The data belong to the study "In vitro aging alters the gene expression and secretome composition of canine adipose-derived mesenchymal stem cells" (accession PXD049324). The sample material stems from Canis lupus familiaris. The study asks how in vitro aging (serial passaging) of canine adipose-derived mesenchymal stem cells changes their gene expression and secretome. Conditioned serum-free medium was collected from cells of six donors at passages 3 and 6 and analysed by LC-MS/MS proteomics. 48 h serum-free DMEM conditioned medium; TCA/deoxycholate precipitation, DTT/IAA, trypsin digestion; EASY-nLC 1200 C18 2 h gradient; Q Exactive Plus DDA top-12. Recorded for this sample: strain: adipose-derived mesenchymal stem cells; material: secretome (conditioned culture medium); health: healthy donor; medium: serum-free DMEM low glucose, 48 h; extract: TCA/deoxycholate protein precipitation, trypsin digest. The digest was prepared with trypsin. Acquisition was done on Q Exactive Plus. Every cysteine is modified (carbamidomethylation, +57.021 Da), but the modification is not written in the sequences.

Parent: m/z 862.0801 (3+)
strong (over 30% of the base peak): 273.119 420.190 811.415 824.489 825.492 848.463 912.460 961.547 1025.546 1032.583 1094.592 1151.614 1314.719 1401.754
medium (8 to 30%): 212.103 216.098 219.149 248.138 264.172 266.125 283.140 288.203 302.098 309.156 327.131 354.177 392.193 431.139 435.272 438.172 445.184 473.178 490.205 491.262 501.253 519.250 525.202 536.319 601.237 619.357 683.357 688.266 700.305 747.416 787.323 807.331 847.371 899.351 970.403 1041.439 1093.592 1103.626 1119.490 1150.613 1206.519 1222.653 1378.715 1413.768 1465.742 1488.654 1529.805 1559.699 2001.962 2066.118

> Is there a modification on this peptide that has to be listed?
Yes, the peptide carries oxidation on M19.

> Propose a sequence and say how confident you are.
{"GSQFVYGDHQSPNAAITQM(ox)TFLR": "99%"}

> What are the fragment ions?
y_2 = 288.20 | y_3 = 435.27 | y_4 = 536.32 | y_5 = 683.36 | y_6 = 811.42 | y_7 = 912.46 | y_8 = 1025.55 | y_12 = 1378.72 | y_13 = 1465.74 | b_3 = 273.12 | b_4 = 420.19 | b_10 = 1119.49 | b_11 = 1206.52 | b_14 = 1488.65 | b_15 = 1559.70 | y_5-CH4SO = 619.36 | y_6-CH4SO = 747.42 | y_7-CH4SO = 848.46 | y_8-CH4SO = 961.55 | y_9-CH4SO = 1032.58 | y_10-CH4SO = 1103.63 | y_12-CH4SO = 1314.72 | y_13-CH4SO = 1401.75 | y_14-CH4SO = 1529.81 | b_13-H2O++ = 700.31 | a_4 = 392.19 | internal-PNA = 283.14 | internal-PNAA = 354.18 | internal-GDHQ = 438.17 | internal-YGDH = 473.18

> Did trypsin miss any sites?
None were missed.